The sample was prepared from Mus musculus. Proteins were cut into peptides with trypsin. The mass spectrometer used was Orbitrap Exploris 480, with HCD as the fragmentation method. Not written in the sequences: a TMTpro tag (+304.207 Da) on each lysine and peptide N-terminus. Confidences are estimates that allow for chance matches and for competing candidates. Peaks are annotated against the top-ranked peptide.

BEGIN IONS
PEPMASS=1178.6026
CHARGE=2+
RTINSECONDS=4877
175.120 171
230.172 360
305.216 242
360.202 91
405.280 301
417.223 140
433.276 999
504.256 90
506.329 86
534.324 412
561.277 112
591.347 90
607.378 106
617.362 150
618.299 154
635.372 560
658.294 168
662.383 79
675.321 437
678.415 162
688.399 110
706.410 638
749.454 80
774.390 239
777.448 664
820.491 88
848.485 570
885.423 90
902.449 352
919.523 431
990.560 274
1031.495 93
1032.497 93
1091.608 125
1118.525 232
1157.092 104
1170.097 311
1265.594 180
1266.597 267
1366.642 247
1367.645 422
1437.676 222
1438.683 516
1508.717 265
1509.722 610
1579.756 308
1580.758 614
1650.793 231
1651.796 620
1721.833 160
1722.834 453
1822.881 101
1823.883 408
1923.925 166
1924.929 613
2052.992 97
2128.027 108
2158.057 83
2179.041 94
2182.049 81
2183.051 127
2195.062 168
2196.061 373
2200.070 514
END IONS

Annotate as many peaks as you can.
| m/z | ion |
|---|---|
| 175.12 | y1 |
| 305.22 | cleaved tag |
| 360.20 | y4 |
| 405.28 | a1 |
| 417.22 | y5 |
| 433.28 | b1 |
| 504.26 | y6 |
| 506.33 | a2 |
| 534.32 | b2 |
| 561.28 | y7 |
| 607.38 | a3 |
| 617.36 | b3-H2O |
| 618.30 | y8 |
| 635.37 | b3 |
| 658.29 | y9-NH3 |
| 675.32 | y9 |
| 678.42 | a4 |
| 688.40 | b4-H2O |
| 706.41 | b4 |
| 749.45 | a5 |
| 774.39 | y10 |
| 777.45 | b5 |
| 820.49 | a6 |
| 848.49 | b6 |
| 885.42 | y11-NH3 |
| 902.45 | y11 |
| 919.52 | b7 |
| 990.56 | b8 |
| 1031.50 | y12 |
| 1032.50 | y12 iso1 |
| 1091.61 | b9 |
| 1118.53 | y13 |
| 1170.10 | prec-NH3++ |
| 1265.59 | y14 |
| 1266.60 | y14 iso1 |
| 1366.64 | y15 |
| 1437.68 | y16 |
| 1508.72 | y17 |
| 1579.76 | y18 |
| 1650.79 | y19 |
| 1721.83 | y20 |
| 1822.88 | y21 |
| 1923.93 | y22 |

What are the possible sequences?
QTTAAAAATFSEQVGGGSGGAGR
Assignment confidence: 99%